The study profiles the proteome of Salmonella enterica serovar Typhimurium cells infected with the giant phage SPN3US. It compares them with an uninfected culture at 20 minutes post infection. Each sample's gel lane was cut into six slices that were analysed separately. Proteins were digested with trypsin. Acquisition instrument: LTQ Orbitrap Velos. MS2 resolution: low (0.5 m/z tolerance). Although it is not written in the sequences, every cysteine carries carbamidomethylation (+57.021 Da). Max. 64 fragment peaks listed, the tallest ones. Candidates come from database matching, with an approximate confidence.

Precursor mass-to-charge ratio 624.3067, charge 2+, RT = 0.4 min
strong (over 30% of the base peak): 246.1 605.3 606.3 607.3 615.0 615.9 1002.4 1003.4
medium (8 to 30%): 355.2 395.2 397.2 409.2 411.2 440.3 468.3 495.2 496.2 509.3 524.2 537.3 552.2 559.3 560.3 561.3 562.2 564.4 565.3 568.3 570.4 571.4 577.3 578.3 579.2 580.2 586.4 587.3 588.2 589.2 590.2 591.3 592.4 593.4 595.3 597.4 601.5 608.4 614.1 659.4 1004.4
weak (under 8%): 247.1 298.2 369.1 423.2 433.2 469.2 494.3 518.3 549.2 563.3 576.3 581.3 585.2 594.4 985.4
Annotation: 246.1 y2 +AR, 589.2 y5 +NND, 433.2 b3 +RLY, 659.4 b5 +PE, 1002.4 b8 +NND, 985.4 b8-NH3, 615.0 p-H2O^2, 1003.4 b8 isotope
Candidate: RLYPENNDAR
Match confidence: good, 90%
Other candidates: none
Monoisotopic mass: 1246.6054 Da
Precursor error: -5.3 ppm
Explained intensity: 26%
Backbone bonds with an ion: 3 of 9
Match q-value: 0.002
Observed mass: 1246.599 Da